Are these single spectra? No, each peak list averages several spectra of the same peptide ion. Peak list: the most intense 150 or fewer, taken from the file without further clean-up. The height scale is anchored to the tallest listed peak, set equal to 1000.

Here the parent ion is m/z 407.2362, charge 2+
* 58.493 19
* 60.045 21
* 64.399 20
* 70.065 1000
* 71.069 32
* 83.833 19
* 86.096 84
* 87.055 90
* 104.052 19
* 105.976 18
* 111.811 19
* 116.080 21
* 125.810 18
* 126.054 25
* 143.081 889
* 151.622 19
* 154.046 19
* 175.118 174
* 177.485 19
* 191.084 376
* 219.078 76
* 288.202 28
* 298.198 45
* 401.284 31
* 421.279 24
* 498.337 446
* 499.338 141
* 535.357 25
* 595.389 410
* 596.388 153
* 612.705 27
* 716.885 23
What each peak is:
175.118  y1 +R
288.202  y2 +L
401.284  y3 +I
498.337  y4 +P
595.389  y5 +P
298.198  y5(2+)
219.078  b2 +SM
60.045  a1
191.084  a2
421.279  internal PPIL
70.065  immonium P
86.096  immonium L/I
104.052  immonium M
71.069  immonium P M+1
499.338  y4 M+1
596.388  y5 M+1
Ranking:
1. SMPPILR (confidence 99%)
PTMs: none
Calculated monoisotopic mass: 812.4578 Da
Share of listed intensity explained: 71%
Bond coverage: 5 of 6
Order not shown by the fragments: S1-M2

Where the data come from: Sampled organism(s): Mus musculus. Frag. method: HCD.